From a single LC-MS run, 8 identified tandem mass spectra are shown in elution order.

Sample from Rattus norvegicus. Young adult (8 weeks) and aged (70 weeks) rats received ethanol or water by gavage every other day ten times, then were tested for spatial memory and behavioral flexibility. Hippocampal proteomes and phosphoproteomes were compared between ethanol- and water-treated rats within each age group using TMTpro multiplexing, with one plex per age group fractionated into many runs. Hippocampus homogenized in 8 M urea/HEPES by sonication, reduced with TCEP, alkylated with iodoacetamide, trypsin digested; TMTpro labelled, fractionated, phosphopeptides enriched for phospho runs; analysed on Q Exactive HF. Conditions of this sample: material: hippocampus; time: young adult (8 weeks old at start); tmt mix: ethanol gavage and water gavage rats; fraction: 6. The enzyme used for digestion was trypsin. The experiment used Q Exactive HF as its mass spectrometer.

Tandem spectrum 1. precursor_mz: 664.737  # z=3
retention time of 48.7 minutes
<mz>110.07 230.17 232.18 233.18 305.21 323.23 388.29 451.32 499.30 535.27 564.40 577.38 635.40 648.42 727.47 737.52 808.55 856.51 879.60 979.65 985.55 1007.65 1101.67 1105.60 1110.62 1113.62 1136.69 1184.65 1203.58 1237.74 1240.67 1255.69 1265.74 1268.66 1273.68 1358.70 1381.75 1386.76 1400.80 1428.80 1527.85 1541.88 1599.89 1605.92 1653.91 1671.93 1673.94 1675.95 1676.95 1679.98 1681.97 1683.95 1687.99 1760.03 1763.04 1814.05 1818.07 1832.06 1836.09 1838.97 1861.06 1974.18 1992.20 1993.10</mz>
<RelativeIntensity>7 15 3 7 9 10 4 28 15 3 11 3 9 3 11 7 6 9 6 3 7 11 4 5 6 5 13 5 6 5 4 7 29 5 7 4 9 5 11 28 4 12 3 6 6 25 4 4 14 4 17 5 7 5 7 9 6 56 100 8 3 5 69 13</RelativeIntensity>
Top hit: (tmtpro)-K(tmtpro)AAQEEYIK(tmtpro) (very high, 99%)
Backbone bonds with an ion: 8 of 8; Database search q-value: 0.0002
Fragment annotation: 1992.20 precursor, 1265.74 b6, 1428.80 b7, 451.32 y1, 1136.69 b5, 1541.88 b8, 1007.65 b4, 564.40 y2, 727.47 y3, 1400.80 a7, 305.21 tag ion, 856.51 y4, 1255.69 y8, 737.52 b1, 985.55 y5, 879.60 b3, 808.55 b2, 1184.65 y7, 1237.74 a6, 1113.62 y6, 979.65 a4

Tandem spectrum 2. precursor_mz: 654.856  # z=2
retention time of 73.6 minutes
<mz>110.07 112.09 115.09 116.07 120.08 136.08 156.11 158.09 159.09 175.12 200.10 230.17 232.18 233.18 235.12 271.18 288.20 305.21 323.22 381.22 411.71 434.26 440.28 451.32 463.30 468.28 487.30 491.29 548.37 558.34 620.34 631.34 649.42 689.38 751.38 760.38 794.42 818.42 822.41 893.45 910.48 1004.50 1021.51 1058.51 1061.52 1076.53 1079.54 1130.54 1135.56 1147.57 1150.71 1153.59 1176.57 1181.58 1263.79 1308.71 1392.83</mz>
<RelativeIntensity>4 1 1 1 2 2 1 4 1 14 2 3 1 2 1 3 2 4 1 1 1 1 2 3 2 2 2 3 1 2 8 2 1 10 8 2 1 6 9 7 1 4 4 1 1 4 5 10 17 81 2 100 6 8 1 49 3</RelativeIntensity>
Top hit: (tmtpro)-WEMAAQLR (very high, 99%)
Backbone bonds with an ion: 7 of 7; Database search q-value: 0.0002
Fragment annotation: 1308.71 precursor, 175.12 y1, 689.38 y6, 822.41 b4, 751.38 b3, 620.34 b2, 893.45 b5, 818.42 y7, 1021.51 b6, 158.09 y1-NH3, 305.21 tag ion, 491.29 b1, 271.18 y2-NH3, 558.34 y5, 463.30 a1, 288.20 y2, 487.30 y4, 112.09 R-NH3 immonium, 159.09 W immonium, 794.42 a4

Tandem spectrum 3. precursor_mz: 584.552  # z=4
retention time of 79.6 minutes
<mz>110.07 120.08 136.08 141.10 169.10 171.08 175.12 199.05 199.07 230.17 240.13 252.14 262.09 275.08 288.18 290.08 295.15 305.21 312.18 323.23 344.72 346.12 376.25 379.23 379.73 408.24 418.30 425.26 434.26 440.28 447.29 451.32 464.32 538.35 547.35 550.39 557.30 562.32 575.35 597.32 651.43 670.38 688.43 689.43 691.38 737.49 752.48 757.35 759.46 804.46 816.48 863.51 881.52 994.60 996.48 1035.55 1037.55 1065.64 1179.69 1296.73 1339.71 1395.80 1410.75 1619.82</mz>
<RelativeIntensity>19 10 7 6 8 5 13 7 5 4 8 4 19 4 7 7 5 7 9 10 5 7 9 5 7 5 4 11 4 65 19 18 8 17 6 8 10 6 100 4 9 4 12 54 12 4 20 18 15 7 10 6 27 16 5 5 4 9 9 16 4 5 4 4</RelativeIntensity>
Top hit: (tmtpro)-C(cam)EYPAAC(cam)NALETLLIHR (very high, 99%)
Backbone bonds with an ion: 13 of 16; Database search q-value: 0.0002
Fragment annotation: 881.52 y7, 752.48 y6, 110.07 H immonium, 757.35 b3, 538.35 y4, 994.60 y8, 175.12 y1, 425.26 y3, 651.43 y5, 1065.64 y9, 312.18 y2, 1179.69 y10, 240.13 int PAA, 136.08 Y immonium, 346.12 int AC(cam)N, 305.21 tag ion, 863.51 y7-H2O, 295.15 y2-NH3, 996.48 b6, 1339.71 y11, 1410.75 y12

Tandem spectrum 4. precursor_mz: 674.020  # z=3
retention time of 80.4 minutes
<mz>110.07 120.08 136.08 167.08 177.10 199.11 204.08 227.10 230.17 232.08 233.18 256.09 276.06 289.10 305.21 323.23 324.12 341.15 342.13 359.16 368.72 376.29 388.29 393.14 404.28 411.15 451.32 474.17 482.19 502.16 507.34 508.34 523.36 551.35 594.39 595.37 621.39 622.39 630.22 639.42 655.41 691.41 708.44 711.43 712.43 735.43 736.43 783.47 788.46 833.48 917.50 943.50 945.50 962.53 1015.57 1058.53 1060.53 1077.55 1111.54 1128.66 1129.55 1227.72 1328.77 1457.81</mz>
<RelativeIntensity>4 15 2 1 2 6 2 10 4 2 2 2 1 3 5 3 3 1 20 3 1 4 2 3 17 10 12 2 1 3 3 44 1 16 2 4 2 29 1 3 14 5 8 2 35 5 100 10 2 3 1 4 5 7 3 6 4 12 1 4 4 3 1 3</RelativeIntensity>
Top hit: (tmtpro)-VFANPEDC(cam)AGFGK(tmtpro) (very high, 99%)
Backbone bonds with an ion: 12 of 12; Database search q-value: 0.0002
Fragment annotation: 736.43 b4, 508.34 y2, 712.43 y4, 622.39 b3, 342.13 int PED, 404.28 b1, 551.35 b2, 120.08 F immonium, 655.41 y3, 1077.55 b7, 451.32 y1, 227.10 int PE, 783.47 y5, 708.44 a4, 962.53 b6, 199.11 int PE-CO, 1058.53 y7, 305.21 tag ion, 945.50 b6-NH3, 1060.53 b7-NH3, 943.50 y6, 376.29 a1, 502.16 int PEDC(cam), 289.10 int C(cam)AG, 833.48 b5, 324.12 int PED-H2O, 204.08 int C(cam)A-CO, 594.39 a3, 232.08 int C(cam)A, 276.06 int DC(cam), 630.22 int PEDC(cam)AG, 523.36 a2, 341.15 int NPE

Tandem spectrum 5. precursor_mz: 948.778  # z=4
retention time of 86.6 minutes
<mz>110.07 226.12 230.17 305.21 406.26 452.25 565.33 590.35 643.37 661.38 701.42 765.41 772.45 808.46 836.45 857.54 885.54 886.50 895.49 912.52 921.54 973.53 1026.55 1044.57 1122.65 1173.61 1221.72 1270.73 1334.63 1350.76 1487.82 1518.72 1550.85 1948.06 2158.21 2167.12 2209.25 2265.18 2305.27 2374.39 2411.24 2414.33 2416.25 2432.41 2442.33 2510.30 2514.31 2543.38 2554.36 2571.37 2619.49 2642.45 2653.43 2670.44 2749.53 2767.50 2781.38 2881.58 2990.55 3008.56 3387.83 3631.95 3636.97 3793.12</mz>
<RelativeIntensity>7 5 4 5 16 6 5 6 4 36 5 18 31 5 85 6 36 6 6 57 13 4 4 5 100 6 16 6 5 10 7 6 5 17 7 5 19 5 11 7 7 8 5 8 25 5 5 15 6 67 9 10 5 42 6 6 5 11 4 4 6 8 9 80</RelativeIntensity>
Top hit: (tmtpro)-TPSAPQSAESTGPK(tmtpro)PLFHEVPIPPVITETR (very high, 99%)
Backbone bonds with an ion: 16 of 29; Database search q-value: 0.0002
Fragment annotation: 1122.65 y10, 2571.37 b19, 912.52 y8, 2670.44 b20, 661.38 b4, 2442.33 b18, 1948.06 b14, 406.26 b1, 1221.72 y11, 2543.38 a19, 2305.27 b17, 1350.76 y12, 2642.45 a20, 2619.49 y21, 2414.33 a18, 110.07 H immonium, 2158.21 b16, 1487.82 y13, 2374.39 y18, 886.50 b6, 1173.61 b9, 2554.36 b19-NH3, 590.35 b3, 895.49 y8-NH3, 2767.50 b21, 1044.57 b8, 2653.43 b20-NH3, 305.21 tag ion, 226.12 int PQ, 643.37 b4-H2O, 973.53 b7, 1026.55 b8-H2O

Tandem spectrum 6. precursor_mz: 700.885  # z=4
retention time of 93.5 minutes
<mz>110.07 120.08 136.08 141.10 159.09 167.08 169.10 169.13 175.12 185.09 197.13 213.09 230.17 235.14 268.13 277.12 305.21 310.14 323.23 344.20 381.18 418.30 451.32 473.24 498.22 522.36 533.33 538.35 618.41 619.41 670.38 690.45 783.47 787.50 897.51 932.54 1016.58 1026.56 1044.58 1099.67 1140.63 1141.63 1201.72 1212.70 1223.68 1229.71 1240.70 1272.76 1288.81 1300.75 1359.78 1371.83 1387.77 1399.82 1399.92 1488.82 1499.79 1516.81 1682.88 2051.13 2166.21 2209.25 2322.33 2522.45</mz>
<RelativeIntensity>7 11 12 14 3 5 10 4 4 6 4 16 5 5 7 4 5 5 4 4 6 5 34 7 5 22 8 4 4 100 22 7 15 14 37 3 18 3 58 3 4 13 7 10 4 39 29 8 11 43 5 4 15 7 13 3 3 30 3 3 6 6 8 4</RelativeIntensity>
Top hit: (tmtpro)-LDHINFPVFEPSTPDPAPAK(tmtpro) (very high, 99%)
Backbone bonds with an ion: 15 of 19; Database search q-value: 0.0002
Fragment annotation: 619.41 y3, 1044.58 b6, 897.51 b5, 451.32 y1, 1516.81 b10, 1240.70 b8, 522.36 y2, 670.38 b3, 1016.58 a6, 213.09 int PD, 783.47 b4, 1387.77 b9, 141.10 int PA-CO, 787.50 y5, 1141.63 b7, 120.08 F immonium, 169.10 int PA, 1212.70 a8, 533.33 b2, 110.07 H immonium, 690.45 y4, 473.24 int PVFE, 381.18 int PDPA, 185.09 int PS, 1359.78 a9, 498.22 int PSTPD, 305.21 tag ion, 310.14 int PDP, 167.08 int PS-H2O, 418.30 b1, 197.13 int PV, 169.13 int PV-CO, 344.20 int FPV, 1223.68 b8-NH3, 277.12 int FE, 1488.82 a10, 1499.79 b10-NH3, 1682.88 b12-H2O, 1026.56 b6-H2O

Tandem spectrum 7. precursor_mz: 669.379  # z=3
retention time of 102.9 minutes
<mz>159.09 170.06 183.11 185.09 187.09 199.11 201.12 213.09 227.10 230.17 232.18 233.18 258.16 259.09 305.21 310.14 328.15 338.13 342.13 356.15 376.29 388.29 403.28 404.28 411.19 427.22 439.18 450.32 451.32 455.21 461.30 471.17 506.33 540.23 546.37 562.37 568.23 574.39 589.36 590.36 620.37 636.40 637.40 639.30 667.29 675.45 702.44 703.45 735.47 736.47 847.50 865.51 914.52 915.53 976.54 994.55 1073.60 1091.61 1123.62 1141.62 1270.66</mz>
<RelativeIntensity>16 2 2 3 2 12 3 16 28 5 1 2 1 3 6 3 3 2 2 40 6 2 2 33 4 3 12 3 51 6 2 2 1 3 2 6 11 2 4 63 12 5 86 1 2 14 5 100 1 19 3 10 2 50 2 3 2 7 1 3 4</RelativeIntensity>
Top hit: (tmtpro)-VWIPDPEEVWK(tmtpro) (very high, 99%)
Backbone bonds with an ion: 9 of 10; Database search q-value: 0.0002
Fragment annotation: 703.45 b3, 637.40 y2, 590.36 b2, 451.32 y1, 915.53 b5, 356.15 int PEE, 404.28 b1, 227.10 int PE, 736.47 y3, 213.09 int PD, 159.09 W immonium, 675.45 a3, 620.37 y2-NH3, 439.18 int PDPE, 199.11 int PE-CO, 568.23 int PDPEE, 865.51 y4, 1091.61 y6, 376.29 a1, 455.21 int PEEV, 305.21 tag ion, 562.37 a2, 1270.66 b8, 185.09 int PD-CO, 994.55 y5, 1141.62 b7, 310.14 int PDP, 259.09 int EE, 847.50 y4-H2O, 471.17 int DPEE, 1073.60 y6-H2O, 342.13 int DPE, 976.54 y5-H2O, 338.13 int PEE-H2O, 667.29 int PDPEEV, 1123.62 b7-H2O

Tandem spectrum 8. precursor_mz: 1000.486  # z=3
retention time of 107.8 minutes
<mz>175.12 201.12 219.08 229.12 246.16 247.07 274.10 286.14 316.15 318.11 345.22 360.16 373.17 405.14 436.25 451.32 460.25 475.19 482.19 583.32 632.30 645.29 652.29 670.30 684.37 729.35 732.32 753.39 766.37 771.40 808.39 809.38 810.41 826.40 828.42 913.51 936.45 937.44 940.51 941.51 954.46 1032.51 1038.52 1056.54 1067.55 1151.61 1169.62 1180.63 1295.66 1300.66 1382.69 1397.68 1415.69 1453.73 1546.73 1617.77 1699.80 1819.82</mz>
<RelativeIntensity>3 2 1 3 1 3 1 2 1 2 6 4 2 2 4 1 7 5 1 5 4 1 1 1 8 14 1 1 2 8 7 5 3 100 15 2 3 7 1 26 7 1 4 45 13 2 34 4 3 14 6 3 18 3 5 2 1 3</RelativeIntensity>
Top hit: (tmtpro)-MFTSGIDLMDMASDILQPPGDDVAR (very high, 99%)
Backbone bonds with an ion: 23 of 24; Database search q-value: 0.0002
Fragment annotation: 826.40 y8, 1056.54 b7, 1169.62 b8, 941.51 b6, 1415.69 b10, 828.42 b5, 729.35 y7, 1300.66 b9, 1067.55 y10, 684.37 b3, 771.40 b4, 937.44 y9-NH3, 954.46 y9, 808.39 y8-H2O, 460.25 y4, 1382.69 y13, 345.22 y3, 583.32 b2, 475.19 int DLMD, 809.38 y8-NH3, 1546.73 b11, 1038.52 b7-H2O, 436.25 b1, 632.30 y6, 1180.63 y11, 360.16 int DLM, 247.07 int MD, 1295.66 y12, 936.45 y9-H2O, 229.12 int ID, 175.12 y1, 1397.68 b10-H2O, 1453.73 y14, 1819.82 b14, 810.41 b5-H2O, 286.14 int GID, 201.12 int ID-CO, 913.51 a6, 1617.77 b12, 373.17 int SGID, 1151.61 b8-H2O, 405.14 int DMAS, 318.11 int DMA, 482.19 int PPGDD, 219.08 int MD-CO, 316.15 int SDI, 753.39 b4-H2O, 246.16 y2, 1699.80 y16, 274.10 int ASD